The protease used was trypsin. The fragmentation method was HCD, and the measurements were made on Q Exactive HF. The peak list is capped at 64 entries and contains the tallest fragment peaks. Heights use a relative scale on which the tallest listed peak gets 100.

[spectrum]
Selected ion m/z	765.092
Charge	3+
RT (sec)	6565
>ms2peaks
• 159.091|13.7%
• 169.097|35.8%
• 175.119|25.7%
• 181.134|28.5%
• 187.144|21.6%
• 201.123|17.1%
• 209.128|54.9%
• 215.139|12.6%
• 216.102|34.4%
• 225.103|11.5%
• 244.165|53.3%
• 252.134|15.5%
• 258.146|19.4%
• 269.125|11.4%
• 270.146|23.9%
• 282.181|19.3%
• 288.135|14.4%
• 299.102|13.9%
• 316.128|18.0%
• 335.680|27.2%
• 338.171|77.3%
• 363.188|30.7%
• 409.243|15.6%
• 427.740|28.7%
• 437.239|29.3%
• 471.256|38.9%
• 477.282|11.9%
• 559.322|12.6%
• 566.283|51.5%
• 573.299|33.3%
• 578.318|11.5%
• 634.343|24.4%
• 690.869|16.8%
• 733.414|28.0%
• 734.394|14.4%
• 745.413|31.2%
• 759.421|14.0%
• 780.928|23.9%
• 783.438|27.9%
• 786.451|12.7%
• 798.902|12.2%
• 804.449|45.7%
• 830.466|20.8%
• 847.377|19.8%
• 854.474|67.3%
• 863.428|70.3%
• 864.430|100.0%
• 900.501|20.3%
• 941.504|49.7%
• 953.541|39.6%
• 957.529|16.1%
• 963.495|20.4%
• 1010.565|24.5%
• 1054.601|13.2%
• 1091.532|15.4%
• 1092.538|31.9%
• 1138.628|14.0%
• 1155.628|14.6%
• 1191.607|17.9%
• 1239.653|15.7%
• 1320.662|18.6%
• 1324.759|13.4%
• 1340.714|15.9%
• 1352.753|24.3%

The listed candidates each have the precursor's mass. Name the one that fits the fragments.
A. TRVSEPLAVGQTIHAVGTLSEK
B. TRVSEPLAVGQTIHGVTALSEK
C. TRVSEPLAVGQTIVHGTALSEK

TRVSEPLAVGQTIHAVGTLSEK, listed as A. Count of matched b and y ions: 24 for A, 20 for B and 18 for C.

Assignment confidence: confident
Peaks accounted for:
| m/z | ion |
|---|---|
| 187.144 | internal TI-CO |
| 201.123 | internal LS |
| 215.139 | internal TI |
| 258.146 | y2-H2O |
| 282.181 | internal PLA |
| 335.680 | b6++ |
| 363.188 | y3 |
| 427.740 | b8++ |
| 471.256 | y9++ |
| 477.282 | b9++ |
| 573.299 | b5 |
| 578.318 | y11++ |
| 634.343 | y6 |
| 733.414 | y7 |
| 745.413 | b14++ |
| 759.421 | prec-NH3+++ |
| 780.928 | b15++ |
| 783.438 | b7 |
| 804.449 | y8 |
| 830.466 | b16++ |
| 854.474 | b8 |
| 900.501 | b18-H2O++ |
| 941.504 | y9 |
| 953.541 | b9 |
| 957.529 | b19-NH3++ |
| 1010.565 | b10 |
| 1054.601 | y10 |
| 1138.628 | b11 |
| 1155.628 | y11 |
| 1239.653 | b12 |
| 1324.759 | a13 |
| 1340.714 | y13 |
| 1352.753 | b13 |